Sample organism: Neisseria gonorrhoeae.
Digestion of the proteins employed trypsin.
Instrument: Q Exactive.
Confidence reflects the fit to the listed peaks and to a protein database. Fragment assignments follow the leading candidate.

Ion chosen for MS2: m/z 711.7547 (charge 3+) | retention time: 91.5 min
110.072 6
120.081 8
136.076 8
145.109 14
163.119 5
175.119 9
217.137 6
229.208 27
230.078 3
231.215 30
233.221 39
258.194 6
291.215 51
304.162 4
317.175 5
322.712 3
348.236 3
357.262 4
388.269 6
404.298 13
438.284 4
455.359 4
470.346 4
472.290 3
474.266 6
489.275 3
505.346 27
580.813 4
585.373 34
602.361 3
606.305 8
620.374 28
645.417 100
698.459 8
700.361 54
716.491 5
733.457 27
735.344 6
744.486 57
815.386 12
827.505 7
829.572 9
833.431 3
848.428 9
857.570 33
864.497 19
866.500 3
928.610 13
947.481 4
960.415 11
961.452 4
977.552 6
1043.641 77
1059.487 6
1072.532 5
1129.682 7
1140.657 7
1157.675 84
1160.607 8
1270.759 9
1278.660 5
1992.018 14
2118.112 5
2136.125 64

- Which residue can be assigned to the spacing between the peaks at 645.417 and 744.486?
  That is a gap of 99.069, so it matches valine (V) (residue mass 99.068).

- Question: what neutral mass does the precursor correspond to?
  (m/z − 1.00728) × 3 = 2132.242 Da.

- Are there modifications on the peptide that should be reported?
  Yes. Mods: an iTRAQ 4-plex tag on the N-terminus, an iTRAQ 4-plex tag on K1 and an iTRAQ 4-plex tag on K15.

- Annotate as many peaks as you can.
  145.11 (whole tag); 291.22 (y1); 404.30 (y2); 505.35 (y3); 602.36 (y4-H2O); 620.37 (y4); 645.42 (b3); 716.49 (a4); 733.46 (y5); 744.49 (b4); 829.57 (a5); 857.57 (b5); 864.50 (y6); 928.61 (b6)

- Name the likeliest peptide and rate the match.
  (itraq4)-K(itraq4)LDVIANNIMIDTLK(itraq4) (0.85); or something unlisted (0.15)

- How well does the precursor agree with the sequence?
  m/z calculated: 711.7608. Resulting error: -8.5 ppm.

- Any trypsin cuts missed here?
  1, located after K1.

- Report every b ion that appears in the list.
  b3, b4, b5 and b6.

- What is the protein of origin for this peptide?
  Fructose-1,6-bisphosphatase class 1 (fbp, Q5F8C3), residues 63 to 77.